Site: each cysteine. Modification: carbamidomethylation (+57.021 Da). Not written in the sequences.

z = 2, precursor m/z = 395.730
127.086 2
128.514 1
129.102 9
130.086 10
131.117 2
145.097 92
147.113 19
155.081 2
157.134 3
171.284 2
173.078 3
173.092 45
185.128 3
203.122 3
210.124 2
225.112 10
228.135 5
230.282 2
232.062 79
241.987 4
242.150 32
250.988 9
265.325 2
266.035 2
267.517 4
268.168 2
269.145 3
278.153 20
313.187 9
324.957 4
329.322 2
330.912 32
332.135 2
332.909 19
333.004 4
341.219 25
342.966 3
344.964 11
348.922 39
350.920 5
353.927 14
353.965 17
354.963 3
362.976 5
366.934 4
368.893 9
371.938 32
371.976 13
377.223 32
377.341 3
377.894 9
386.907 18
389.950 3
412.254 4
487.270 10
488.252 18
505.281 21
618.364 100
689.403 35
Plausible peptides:
1) TALQVMK, high, 99%
Elemental formula: C34H63N9O10S
Monoisotopic mass: 789.4419 Da
Explained intensity: 56%
Residues whose order the peaks leave open: none
Fragment ions: y(1) (147.113), y(2) (278.153), y(3) (377.223), y(4) (505.281), y(5) (618.364), y(6) (689.403), b(2) (173.092), y(1)-18 (129.102), y(1)-17 (130.086), y(4)-18 (487.270), y(4)-17 (488.252), b(2)-18 (155.081), b(3)-18 (268.168), a(2) (145.097), int. AL-28 (157.134), int. AL (185.128), int. QV (228.135), int. LQ (242.150), int. ALQ (313.187), int. LQV (341.219), int. ALQV (412.254)

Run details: This sample is of Homo sapiens origin. Digest: trypsin. Precursor fragmentation: HCD.